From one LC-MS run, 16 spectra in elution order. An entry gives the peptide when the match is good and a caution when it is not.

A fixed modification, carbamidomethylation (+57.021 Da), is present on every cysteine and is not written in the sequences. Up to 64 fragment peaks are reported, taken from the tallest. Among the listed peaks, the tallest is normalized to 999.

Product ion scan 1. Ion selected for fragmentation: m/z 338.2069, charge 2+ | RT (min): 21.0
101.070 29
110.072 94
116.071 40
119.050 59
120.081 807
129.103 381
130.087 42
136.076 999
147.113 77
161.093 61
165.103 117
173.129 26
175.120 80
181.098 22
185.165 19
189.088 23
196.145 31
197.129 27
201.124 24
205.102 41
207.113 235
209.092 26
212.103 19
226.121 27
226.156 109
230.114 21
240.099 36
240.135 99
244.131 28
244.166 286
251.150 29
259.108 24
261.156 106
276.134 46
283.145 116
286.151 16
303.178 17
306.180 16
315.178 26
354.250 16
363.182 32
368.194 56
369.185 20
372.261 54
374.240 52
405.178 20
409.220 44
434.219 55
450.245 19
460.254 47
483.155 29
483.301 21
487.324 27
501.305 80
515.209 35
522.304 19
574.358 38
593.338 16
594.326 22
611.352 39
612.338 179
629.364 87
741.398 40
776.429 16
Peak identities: nothing assigned
Putative IDs: none found

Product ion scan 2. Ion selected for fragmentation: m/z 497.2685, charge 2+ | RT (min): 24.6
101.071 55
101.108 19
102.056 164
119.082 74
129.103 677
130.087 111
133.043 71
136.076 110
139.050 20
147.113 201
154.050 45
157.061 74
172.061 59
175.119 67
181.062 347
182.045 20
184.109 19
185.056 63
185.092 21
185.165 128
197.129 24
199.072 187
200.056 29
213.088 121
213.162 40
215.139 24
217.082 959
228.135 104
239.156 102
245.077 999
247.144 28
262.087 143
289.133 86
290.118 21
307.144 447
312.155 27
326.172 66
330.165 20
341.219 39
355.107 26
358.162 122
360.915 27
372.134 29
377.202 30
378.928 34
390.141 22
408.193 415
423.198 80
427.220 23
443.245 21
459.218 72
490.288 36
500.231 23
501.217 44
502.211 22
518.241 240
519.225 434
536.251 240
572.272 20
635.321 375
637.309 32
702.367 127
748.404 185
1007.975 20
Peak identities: a1 (101.11), imm E (102.06), y1-H2O (129.10), y1-NH3 (130.09), imm Y (136.08), y1 (147.11), y3 (377.20), y4 (490.29), y6 (702.37)
Putative IDs:
1. KYPDLTEK, low, 60%
Apparently also in the isolation window: DELVQTCK (2+), giving b2 (245.08), y2 (307.14), b3 (358.16), y3 (408.19), y4 (536.25), y5 (635.32), y6 (748.40)

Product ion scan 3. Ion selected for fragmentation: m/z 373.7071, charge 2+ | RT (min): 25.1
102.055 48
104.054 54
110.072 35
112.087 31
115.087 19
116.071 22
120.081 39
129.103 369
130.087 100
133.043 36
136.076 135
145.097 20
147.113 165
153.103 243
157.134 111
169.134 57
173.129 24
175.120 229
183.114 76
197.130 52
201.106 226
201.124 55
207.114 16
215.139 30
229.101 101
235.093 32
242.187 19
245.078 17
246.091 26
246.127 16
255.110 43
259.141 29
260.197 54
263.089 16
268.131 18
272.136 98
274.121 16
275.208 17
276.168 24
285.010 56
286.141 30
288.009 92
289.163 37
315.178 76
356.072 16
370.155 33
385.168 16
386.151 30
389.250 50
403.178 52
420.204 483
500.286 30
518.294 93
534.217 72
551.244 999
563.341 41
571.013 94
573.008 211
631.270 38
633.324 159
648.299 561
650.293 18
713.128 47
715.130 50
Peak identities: y1-H2O (129.10), y1-NH3 (130.09), y1 (147.11), a2 (201.12), b3-H2O (268.13), b3 (286.14), y5-H2O (500.29), y5 (518.29), y6 (633.32)
Putative IDs:
1. IDGKADK, low, 55%

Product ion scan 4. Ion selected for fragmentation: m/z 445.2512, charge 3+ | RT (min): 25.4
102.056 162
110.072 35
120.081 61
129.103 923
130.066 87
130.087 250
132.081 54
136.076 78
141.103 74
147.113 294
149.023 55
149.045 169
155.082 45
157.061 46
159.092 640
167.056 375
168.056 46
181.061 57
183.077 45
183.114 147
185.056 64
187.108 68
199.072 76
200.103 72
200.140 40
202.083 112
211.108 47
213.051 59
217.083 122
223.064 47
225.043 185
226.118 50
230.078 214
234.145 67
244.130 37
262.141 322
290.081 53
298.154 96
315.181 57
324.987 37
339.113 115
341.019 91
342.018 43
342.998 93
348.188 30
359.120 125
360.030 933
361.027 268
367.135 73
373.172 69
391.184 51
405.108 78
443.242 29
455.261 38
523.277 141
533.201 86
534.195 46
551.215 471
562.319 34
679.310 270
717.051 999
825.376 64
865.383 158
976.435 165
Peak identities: y1-H2O (129.10), y1-NH3 (130.09), y1 (147.11), y2 (234.15), y3 (348.19), y5 (562.32)
Putative IDs:
1. KIDTVNTTLNSK, low, 55%

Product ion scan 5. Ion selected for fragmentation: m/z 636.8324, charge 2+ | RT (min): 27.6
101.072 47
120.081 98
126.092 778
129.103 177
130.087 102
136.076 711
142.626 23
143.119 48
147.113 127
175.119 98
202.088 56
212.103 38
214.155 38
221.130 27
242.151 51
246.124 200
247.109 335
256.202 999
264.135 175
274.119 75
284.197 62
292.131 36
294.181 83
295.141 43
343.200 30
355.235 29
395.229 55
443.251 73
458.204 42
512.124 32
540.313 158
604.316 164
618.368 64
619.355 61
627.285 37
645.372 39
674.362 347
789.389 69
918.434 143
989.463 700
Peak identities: nothing assigned
Putative IDs: no confident match

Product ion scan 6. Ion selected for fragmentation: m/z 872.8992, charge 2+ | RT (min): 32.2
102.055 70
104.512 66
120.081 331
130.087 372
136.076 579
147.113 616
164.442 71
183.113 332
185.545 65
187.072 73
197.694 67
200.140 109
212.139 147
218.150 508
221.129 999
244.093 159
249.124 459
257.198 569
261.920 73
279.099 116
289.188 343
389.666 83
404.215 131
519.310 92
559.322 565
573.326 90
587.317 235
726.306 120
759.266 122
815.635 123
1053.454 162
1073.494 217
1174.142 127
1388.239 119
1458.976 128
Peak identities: nothing assigned
Putative IDs: unassigned

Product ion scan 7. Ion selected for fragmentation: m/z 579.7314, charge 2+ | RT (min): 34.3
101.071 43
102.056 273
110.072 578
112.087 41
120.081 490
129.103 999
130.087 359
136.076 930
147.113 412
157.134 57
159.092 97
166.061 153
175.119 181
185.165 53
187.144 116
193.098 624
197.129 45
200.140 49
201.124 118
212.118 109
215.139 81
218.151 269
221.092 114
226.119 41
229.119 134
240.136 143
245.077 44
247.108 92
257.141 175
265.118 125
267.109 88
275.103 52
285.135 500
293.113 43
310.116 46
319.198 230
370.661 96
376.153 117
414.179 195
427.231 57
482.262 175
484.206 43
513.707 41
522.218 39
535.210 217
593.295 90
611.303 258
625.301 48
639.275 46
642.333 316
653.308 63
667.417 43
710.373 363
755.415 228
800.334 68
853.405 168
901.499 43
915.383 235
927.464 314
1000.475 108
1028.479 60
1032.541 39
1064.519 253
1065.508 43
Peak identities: nothing assigned
Putative IDs: none found
Part of the spectrum fits: FHEKEDELVEYTAK (3+), giving y1 (147.11), y2 (218.15), b2 (285.14), y3 (319.20), b3 (414.18), y4 (482.26), y5 (611.30), y6 (710.37), b7 (915.38)

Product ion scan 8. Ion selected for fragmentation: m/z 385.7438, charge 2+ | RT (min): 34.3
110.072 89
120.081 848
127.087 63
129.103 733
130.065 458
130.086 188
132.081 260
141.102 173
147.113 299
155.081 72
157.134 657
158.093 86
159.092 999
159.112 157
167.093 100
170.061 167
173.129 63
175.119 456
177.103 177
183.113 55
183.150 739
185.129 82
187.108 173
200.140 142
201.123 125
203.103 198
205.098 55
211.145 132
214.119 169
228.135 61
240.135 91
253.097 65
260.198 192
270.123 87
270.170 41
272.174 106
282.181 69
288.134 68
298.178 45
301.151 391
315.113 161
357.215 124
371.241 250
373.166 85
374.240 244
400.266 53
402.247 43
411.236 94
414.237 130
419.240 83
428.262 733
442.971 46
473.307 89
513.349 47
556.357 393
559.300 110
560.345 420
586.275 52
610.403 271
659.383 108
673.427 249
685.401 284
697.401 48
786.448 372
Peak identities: y1-H2O (129.10), y1-NH3 (130.09), y1 (147.11), a2 (183.15), b2 (211.15), y2 (260.20), b3 (298.18), y3-NH3 (357.22), y3 (374.24), y4 (473.31), y5 (560.35), y6 (673.43)
Putative IDs:
1. PLSVNLK, fairly high, 90%
Molecular formula: C35H63N9O10
Share of listed intensity explained: 25%
Apparently also in the isolation window: ALWTEKGPVR (3+), giving y1 (175.12), b2 (185.13), y3 (371.24), y4 (428.26), y5 (556.36), y6 (685.40), y7 (786.45)

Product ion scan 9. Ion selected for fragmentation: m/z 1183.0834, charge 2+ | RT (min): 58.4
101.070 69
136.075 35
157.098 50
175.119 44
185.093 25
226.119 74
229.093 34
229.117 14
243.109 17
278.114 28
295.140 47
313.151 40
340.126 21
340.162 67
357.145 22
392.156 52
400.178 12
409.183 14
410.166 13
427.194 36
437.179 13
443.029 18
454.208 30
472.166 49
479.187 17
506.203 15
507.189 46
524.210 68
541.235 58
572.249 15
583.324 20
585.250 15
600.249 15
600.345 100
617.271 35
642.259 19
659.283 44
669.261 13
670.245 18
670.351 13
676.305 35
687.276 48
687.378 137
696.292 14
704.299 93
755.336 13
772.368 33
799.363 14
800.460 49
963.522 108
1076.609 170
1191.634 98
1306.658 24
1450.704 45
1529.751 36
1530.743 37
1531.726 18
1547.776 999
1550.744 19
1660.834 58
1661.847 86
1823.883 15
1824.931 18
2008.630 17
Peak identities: nothing assigned
Putative IDs: unassigned
Part of the spectrum fits: SPQNNYLPGSDDIYISPSQIR (2+), giving y1 (175.12), b2 (185.09), b3 (313.15), b4 (427.19), b5 (541.24), y5 (600.35), y6 (687.38), b6 (704.30), y7 (800.46), y8 (963.52), y9 (1076.61), y10 (1191.63), y11 (1306.66), y14 (1547.78)

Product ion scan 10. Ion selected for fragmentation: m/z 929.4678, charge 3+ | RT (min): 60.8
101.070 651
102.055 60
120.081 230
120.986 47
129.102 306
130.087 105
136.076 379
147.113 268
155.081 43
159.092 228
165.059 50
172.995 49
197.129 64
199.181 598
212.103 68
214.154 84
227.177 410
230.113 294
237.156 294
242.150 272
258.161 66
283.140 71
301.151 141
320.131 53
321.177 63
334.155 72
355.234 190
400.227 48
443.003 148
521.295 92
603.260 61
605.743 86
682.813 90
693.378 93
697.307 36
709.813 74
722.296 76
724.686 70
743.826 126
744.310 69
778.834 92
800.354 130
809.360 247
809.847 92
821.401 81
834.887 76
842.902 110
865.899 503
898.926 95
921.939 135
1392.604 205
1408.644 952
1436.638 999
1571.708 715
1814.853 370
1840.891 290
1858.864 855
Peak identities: imm Q (101.07), imm E (102.06), imm F (120.08), y1-H2O (129.10), y1-NH3 (130.09), y1 (147.11), imm W (159.09), b2-H2O (212.10), b2 (230.11), b3-H2O (283.14), b3 (301.15), y3 (321.18), y5 (521.30), y7 (693.38), b8-NH3 (744.31)
Putative IDs:
1. TQAASTNSPSKSEMLFWVQTASLSSK, low, 60%

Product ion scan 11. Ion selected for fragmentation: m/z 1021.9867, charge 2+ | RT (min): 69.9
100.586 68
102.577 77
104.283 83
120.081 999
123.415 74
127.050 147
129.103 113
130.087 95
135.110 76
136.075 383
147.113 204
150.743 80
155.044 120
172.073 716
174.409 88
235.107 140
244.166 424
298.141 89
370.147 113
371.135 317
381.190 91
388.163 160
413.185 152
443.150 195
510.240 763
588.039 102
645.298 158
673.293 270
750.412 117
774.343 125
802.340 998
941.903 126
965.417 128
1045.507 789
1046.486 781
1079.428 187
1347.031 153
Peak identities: nothing assigned
Putative IDs: no reliable match

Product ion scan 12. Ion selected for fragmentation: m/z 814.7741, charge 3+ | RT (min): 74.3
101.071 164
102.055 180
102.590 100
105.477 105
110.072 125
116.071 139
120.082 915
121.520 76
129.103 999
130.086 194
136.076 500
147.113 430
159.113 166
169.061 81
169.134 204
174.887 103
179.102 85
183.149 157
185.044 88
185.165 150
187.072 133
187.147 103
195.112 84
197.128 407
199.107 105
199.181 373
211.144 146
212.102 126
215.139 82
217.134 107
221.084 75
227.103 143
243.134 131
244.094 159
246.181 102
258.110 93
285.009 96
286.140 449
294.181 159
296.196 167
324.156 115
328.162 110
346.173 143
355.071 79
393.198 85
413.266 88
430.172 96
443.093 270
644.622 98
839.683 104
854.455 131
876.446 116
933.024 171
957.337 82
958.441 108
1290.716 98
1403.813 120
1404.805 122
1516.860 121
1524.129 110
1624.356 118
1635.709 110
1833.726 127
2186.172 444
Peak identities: imm Q (101.07), a1 (102.06), imm F (120.08), y1-H2O (129.10), y1-NH3 (130.09), y1 (147.11), b2-H2O (169.06), b2 (187.07), b3 (258.11), y2 (294.18), PPE internal (324.16), y11 (1290.72), y12 (1403.81), y12 isotope (1404.81)
Putative IDs:
1. EGAPPEPFTIITAQAIRENLFK, fairly high, 90%
Molecular formula: C112H176N28O33
Share of listed intensity explained: 33%

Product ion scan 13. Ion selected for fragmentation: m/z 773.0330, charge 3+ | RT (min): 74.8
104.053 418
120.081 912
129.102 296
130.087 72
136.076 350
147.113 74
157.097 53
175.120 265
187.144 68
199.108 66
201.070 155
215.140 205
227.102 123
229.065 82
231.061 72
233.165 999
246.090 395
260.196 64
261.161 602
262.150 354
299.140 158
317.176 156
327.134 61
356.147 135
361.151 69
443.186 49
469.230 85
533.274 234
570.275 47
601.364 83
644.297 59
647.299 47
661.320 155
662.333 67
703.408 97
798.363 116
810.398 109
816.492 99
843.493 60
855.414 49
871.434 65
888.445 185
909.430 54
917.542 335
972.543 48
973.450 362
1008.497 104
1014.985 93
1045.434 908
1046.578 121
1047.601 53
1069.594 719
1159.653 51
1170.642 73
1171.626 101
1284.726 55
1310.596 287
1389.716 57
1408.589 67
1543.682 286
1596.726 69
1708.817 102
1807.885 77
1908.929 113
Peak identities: nothing assigned
Putative IDs: unassigned

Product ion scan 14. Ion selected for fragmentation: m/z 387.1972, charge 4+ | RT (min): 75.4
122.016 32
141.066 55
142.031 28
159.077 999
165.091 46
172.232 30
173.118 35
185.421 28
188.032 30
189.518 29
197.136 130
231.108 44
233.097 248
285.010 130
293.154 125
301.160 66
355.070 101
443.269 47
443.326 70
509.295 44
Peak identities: nothing assigned
Putative IDs: unassigned

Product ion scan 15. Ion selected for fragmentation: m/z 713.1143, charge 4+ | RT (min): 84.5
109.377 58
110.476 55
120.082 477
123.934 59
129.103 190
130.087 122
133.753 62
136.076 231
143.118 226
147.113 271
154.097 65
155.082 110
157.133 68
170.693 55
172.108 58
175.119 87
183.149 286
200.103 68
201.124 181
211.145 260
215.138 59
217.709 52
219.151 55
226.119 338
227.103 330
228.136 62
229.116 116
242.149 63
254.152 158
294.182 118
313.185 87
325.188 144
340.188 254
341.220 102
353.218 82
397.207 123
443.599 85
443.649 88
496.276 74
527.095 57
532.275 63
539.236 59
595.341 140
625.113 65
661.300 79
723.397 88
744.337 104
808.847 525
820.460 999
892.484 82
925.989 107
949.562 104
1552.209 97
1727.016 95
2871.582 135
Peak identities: nothing assigned
Putative IDs: none found

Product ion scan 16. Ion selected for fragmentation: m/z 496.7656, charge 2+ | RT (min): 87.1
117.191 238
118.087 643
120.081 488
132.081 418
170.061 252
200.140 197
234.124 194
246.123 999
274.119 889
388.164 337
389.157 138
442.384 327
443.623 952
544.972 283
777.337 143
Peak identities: nothing assigned
Putative IDs: unidentified

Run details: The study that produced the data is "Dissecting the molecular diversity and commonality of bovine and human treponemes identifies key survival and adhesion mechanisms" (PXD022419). Experimental condition: material: cell pellet. Enzyme: trypsin. Instrument: Q Exactive.